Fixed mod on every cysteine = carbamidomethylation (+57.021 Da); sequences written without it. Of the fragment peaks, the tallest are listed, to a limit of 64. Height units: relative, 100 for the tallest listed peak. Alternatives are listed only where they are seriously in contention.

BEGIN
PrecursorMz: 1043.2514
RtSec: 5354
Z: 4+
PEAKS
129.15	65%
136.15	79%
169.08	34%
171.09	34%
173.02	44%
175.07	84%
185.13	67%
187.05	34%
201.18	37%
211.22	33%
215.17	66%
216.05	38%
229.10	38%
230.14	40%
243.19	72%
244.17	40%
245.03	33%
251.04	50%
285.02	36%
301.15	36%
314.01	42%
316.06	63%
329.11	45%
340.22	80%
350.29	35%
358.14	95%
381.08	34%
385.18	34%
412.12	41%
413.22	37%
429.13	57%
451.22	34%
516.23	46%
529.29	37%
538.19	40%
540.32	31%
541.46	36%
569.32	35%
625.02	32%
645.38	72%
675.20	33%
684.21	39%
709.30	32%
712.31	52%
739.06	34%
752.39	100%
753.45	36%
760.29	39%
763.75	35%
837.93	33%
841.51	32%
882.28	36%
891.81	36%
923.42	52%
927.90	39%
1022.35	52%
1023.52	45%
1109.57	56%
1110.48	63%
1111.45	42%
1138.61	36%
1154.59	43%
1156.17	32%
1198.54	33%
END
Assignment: LEDALSGASVEHTIEFYPAGHGFAVPDHLSVYDEAAAQR (prob. 90%)
Formula: C186H273N49O61 | Theoretical neutral mass: 4168.9767 Da | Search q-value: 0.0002 | Taxon: Mycolicibacterium smegmatis | Neutral mass: 4168.976 Da
What each peak is: 175.07 [y1+], 516.23 [y5+], 645.38 [y6+], 760.29 [y7+], 923.42 [y8+], 1022.35 [y9+], 1109.57 [y10+], 1154.59 [y22++], 243.19 [b2+], 358.14 [b3+], 429.13 [b4+], 215.17 [a2+], 136.15 [imm. Y]

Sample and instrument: The sample originates from Mycolicibacterium smegmatis. Protease: trypsin. The peptides were measured on Orbitrap Fusion. Fragment masses are of low resolution, good to about 0.5 m/z.